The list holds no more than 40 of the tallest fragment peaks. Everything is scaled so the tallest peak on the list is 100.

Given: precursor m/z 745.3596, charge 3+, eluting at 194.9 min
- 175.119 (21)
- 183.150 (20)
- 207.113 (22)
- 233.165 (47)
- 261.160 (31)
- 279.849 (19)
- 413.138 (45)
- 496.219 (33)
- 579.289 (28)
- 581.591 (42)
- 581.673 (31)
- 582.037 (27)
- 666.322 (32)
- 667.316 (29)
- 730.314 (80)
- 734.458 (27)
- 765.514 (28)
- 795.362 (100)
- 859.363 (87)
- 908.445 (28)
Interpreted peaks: 175.119 = y1+ | 496.219 = y4+ | 730.314 = y6+ | 859.363 = y7+ | 261.160 = b2+ | 579.289 = y5-CH4SO+ | 666.322 = y6-CH4SO+ | 795.362 = y7-CH4SO+ | 908.445 = y8-CH4SO+ | 233.165 = a2+
Candidate: FLEGEVPLETFLESFSSM(ox)R
Estimated confidence: highly likely
Mods: oxidation on M18 | Elemental formula: C101H152N22O33S | Calculated monoisotopic mass: 2233.0613 Da | Mass error: -1.9 ppm | Share of listed intensity explained: 63% | Neutral mass: 2233.057 Da | Residues the ladder does not order: F1-L2, E3-L12, S14-F15, S16-M18

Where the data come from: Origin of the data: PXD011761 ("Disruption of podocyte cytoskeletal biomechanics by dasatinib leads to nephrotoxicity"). Taxonomy: Mus musculus. The protease used was trypsin. The data come from Q Exactive.